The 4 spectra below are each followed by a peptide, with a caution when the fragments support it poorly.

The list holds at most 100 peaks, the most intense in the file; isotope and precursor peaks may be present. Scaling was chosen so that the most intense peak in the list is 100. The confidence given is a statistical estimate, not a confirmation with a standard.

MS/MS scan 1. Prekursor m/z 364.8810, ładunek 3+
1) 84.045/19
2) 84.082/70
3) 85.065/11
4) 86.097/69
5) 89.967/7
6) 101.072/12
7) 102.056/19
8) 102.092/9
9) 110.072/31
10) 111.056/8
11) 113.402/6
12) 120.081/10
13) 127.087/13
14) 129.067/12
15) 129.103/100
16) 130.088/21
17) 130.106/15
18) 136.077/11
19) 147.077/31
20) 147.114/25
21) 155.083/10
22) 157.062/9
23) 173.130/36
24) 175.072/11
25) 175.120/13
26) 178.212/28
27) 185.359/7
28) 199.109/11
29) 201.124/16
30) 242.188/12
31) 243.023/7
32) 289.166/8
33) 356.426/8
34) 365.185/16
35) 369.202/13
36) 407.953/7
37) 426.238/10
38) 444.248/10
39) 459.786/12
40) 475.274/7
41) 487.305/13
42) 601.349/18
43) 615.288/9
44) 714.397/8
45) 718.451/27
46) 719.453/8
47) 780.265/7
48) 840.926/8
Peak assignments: no assignments
Call: no confident match

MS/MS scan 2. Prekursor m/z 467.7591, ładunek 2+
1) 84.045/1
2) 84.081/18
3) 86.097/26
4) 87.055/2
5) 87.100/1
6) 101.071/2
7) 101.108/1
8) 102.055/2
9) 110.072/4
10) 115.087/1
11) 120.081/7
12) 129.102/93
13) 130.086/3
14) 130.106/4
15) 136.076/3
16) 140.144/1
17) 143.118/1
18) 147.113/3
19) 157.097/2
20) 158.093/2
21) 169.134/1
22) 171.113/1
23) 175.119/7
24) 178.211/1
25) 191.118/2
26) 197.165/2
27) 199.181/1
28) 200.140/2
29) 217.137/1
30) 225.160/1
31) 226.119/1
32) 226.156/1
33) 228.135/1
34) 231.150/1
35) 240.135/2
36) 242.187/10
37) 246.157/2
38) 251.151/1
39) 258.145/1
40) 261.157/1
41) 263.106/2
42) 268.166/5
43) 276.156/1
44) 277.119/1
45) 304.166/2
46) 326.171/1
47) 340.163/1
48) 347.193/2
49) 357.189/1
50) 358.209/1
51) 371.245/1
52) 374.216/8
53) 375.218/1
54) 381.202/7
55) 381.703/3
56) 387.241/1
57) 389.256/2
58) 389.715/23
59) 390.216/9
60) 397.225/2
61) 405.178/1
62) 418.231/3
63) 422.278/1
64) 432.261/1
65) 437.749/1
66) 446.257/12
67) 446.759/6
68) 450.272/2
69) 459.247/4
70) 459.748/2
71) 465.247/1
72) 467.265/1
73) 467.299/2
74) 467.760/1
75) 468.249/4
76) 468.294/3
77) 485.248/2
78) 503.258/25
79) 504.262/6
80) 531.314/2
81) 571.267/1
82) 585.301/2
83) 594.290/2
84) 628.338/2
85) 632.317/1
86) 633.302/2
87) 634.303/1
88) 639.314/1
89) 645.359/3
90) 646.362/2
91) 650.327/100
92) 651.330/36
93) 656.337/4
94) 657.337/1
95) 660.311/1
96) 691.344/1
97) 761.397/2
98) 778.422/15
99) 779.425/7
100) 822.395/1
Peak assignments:
y1 +R 175.119
y2 +A 246.157
y3 +Q 374.216
y4 +E 503.258
y5 +F 650.327
y6 +K 778.422
y6 2+ 389.715
y1-NH3 158.093
y3-NH3 357.189
y4-H2O 485.248
y5-H2O 632.317
y5-NH3 633.302
y6-NH3 761.397
y6-NH3 2+ 381.202
precursor 2+ 467.265
internal FE 277.119
internal FEQ 405.178
imm(E-H2O) 84.045
imm(K-NH3) 84.081
imm(L/I) 86.097
imm(Q) 101.071
imm(K) 101.108
imm(E) 102.055
imm(F) 120.081
imm(L/I) isotope 87.100
y3 isotope 375.218
y6-NH3 2+ isotope 381.703
y6 2+ isotope 390.216
precursor 2+ isotope 467.760
y4 isotope 504.262
y5-NH3 isotope 634.303
y5 isotope 651.330
y6 isotope 779.425
Call: (+42.01)-LKFEQAR via the M+1 peak - highly likely, 90%

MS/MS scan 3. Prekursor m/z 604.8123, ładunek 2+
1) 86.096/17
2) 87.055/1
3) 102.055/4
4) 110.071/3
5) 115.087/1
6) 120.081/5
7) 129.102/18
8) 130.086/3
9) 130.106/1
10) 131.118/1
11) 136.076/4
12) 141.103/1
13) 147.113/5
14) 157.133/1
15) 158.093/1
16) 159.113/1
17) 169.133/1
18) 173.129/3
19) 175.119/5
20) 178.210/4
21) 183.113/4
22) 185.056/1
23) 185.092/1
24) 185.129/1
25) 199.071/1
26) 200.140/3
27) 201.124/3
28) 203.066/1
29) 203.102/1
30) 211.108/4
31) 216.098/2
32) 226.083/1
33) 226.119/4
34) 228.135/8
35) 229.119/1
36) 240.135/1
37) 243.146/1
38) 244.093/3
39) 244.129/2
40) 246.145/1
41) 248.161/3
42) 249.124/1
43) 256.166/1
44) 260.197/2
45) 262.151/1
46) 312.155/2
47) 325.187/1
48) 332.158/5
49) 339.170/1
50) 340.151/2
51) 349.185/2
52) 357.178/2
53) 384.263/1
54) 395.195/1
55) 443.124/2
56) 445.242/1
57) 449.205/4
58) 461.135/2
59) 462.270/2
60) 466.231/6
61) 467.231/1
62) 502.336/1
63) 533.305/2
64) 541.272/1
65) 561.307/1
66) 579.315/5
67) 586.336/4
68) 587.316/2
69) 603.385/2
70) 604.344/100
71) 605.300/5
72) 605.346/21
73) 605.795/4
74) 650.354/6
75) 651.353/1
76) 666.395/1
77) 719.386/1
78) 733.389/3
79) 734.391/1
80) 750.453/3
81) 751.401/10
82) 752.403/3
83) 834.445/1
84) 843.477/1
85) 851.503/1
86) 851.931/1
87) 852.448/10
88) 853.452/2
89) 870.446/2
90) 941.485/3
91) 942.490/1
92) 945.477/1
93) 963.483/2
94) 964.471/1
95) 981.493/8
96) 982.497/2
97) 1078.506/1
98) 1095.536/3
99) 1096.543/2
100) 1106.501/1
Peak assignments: no assignments
Call: no reliable match

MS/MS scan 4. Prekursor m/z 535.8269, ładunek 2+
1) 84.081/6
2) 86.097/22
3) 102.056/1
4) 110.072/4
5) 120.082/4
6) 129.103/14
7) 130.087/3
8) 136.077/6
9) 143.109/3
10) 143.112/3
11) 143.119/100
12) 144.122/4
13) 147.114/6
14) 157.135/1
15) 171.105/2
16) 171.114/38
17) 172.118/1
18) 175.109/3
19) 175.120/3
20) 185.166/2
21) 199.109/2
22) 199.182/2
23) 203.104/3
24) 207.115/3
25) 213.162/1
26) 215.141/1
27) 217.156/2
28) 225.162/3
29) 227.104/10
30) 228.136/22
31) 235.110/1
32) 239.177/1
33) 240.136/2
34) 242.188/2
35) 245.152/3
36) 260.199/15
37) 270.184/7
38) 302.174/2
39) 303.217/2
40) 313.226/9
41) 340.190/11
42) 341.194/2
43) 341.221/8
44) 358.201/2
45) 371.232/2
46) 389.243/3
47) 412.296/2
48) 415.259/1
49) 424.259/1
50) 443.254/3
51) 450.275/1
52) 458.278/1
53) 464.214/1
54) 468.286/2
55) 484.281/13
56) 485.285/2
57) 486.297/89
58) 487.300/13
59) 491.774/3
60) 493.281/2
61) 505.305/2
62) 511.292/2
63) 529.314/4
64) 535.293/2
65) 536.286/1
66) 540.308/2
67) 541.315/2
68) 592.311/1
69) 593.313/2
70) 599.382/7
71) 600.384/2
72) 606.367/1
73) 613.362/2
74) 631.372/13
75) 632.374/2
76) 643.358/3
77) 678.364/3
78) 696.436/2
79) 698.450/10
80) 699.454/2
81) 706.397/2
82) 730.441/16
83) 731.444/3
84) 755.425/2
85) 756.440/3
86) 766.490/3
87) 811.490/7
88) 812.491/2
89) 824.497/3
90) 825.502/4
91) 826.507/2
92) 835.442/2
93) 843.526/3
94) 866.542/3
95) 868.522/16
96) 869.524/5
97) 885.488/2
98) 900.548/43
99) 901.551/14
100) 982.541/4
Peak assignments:
y1 +K 147.114
b1 +(+42.01)-K 171.114
b2 +G 228.136
b3 +I 341.221
y1-H2O 129.103
y1-NH3 130.087
a1 143.119
a3 313.226
internal LK 242.188
internal GILK 412.296
imm(K-NH3) 84.081
imm(L/I) 86.097
a1 isotope 144.122
b1 isotope 172.118
Call: (+42.01)-KGILKLDNK - highly likely, 85%

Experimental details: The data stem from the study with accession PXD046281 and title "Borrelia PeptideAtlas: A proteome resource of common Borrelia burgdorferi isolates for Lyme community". The sample was sourced from Borreliella burgdorferi. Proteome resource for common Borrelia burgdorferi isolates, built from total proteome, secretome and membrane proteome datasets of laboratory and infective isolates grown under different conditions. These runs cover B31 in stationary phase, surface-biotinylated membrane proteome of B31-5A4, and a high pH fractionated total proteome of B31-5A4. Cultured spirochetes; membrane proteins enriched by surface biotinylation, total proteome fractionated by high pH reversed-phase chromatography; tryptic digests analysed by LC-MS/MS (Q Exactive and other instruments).